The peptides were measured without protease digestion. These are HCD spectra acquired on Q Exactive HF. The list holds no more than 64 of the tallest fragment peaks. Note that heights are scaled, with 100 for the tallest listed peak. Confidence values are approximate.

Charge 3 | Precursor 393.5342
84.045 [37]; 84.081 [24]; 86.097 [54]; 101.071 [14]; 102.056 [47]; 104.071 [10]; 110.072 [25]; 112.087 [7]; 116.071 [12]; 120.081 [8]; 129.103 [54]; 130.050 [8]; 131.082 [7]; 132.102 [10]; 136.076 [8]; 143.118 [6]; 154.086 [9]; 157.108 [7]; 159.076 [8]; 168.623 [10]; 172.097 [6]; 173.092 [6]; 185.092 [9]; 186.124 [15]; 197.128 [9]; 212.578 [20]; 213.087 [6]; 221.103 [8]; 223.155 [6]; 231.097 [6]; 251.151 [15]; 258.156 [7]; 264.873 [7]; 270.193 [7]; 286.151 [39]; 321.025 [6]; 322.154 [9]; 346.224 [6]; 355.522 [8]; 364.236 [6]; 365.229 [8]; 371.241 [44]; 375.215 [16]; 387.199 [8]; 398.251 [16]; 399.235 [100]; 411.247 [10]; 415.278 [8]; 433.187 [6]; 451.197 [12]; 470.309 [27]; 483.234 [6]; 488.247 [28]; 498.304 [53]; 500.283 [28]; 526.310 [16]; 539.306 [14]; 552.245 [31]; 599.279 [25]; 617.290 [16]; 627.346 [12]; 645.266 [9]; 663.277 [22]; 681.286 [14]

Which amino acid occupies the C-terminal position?
Methionine (M).

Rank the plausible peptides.
REIVETERM[+15.9949], 0.99

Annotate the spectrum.
399.235: b3
86.097: imm(L/I)
498.304: b4
102.056: imm(E)
371.241: a3
286.151: b2
84.045: imm(E-H2O)
552.245: y4
488.247: y4-CH4SO
470.309: a4
663.277: y5-H2O
617.290: y5-CH4SO
681.286: y5
627.346: b5
451.197: y3
322.154: y2
387.199: y3-CH4SO
258.156: a2
112.087: imm(R-NH3)
433.187: y3-H2O
Probably mixed in: RLQQLQHRV/3 at m/z 393.24, with b2 270.193, b3 398.251, y3 411.247, b4 526.310, y4 539.306